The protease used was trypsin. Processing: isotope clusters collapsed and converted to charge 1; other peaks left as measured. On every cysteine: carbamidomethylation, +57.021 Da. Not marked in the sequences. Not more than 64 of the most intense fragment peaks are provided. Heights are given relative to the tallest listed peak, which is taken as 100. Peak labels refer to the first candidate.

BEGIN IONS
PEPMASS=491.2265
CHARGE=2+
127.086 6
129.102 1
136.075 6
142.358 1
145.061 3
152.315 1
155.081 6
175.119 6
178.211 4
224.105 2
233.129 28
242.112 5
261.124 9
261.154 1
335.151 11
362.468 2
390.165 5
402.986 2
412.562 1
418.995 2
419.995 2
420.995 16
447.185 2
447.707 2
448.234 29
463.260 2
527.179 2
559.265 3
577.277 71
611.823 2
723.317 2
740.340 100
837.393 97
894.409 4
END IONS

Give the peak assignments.
y5 740.340, y6 837.393, y4 577.277, y3 448.234, int(PY-CO) 233.129, y2 335.151, int(PY) 261.124, int(GP) 155.081, int(GP-CO) 127.086, y1 175.119, immonium Y 136.075, int(PYE) 390.165, b3 242.112, y7 894.409, b2 145.061, y4-H2O 559.265, int(GPYE) 447.185, y7(2+) 447.707, y5-NH3 723.317, b3-H2O 224.105

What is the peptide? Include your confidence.
SGPYELCR
Certainty: 0.99

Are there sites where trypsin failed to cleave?
No.